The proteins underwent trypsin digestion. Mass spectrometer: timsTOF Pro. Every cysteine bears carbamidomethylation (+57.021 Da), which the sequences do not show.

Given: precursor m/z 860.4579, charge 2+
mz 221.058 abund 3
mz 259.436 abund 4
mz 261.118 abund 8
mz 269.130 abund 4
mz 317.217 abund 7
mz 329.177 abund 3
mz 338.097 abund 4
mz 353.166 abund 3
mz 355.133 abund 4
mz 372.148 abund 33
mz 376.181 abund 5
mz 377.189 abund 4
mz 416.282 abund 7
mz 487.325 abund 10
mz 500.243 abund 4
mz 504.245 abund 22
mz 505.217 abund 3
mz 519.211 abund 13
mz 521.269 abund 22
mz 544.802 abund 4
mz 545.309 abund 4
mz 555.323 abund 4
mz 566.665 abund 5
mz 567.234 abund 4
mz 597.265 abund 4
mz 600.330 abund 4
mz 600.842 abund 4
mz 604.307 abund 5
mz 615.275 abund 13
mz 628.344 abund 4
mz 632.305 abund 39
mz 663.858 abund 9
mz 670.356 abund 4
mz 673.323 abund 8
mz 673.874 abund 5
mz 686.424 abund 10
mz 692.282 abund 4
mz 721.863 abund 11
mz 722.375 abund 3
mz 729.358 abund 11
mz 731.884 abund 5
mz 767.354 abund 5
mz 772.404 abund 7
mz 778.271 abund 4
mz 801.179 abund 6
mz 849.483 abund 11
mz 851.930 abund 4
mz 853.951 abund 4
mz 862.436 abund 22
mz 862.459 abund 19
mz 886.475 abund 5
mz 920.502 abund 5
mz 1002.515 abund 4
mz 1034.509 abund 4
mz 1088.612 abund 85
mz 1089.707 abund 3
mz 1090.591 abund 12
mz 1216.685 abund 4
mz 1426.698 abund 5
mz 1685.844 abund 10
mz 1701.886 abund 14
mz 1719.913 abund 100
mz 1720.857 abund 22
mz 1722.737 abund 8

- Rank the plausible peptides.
  LFDQQPAAYQAAVIGK (99%)

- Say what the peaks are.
  y3	317.22
b3	376.18
y4	416.28
y5	487.33
b4	504.25
y11++	544.80
y11++ isotope	545.31
y12-NH3++	600.33
a5	604.31
b5-NH3	615.28
b5	632.31
y7	686.42
y14-NH3++	721.86
b6	729.36
y8	849.48
parent-NH3++	851.93
y9	920.50
b9	1034.51
y11	1088.61
y12	1216.69
parent	1719.91

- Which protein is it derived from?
  Transketolase (CCNA_03735, A0A0H3CFS6), residues 581 to 596.

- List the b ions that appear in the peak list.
  b3, b4, b5, b6 and b9.